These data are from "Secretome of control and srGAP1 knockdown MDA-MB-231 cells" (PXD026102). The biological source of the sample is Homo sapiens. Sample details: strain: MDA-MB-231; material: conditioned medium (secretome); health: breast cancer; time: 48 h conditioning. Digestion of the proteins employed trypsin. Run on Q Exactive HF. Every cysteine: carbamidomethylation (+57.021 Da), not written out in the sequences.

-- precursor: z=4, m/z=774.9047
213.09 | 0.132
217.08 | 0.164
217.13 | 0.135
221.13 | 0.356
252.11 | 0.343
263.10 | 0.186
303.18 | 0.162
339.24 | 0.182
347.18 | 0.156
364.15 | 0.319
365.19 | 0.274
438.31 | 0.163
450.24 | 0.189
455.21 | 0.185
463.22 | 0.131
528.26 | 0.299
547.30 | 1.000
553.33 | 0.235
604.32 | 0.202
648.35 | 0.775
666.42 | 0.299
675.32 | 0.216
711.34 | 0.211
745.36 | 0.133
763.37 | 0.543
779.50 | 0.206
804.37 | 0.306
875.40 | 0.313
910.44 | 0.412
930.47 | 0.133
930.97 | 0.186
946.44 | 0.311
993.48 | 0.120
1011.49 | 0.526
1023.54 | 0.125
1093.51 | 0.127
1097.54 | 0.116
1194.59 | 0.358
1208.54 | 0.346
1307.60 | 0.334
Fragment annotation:
303.18,y3 +AGR
450.24,y4 +F
547.30,y5 +P
648.35,y6 +T
763.37,y7 +D
910.44,y8 +F
1011.49,y9 +T
252.11,b2 +HN
365.19,b3 +L
528.26,b4 +Y
675.32,b5 +F
804.37,b6 +E
875.40,b7 +A
946.44,b8 +A
1093.51,b9 +F
1208.54,b10 +D
1307.60,b11 +V
930.47,b16²⁺
745.36,y7-H2O
993.48,y9-H2O
347.18,b3-H2O
217.08,internal DT
263.10,internal FD
339.24,internal PLK
364.15,internal TFD
438.31,internal VPLK
553.33,internal PLKVD
666.42,internal PLKVDL
930.97,b16²⁺ iso1
Hits:
* HNLYFEAAFDVPLKVDLITFDTPFAGR, 0.99
Molecular formula: C147H214N34O40 | Theoretical neutral mass: 3095.5757 Da | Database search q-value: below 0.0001 | Protein match: Biotinidase (BTD, P43251) | Residues: 213-239 | Measured neutral mass: 3095.590 Da | Residues whose order the peaks leave open: H1-N2, P12-D16, A25-R27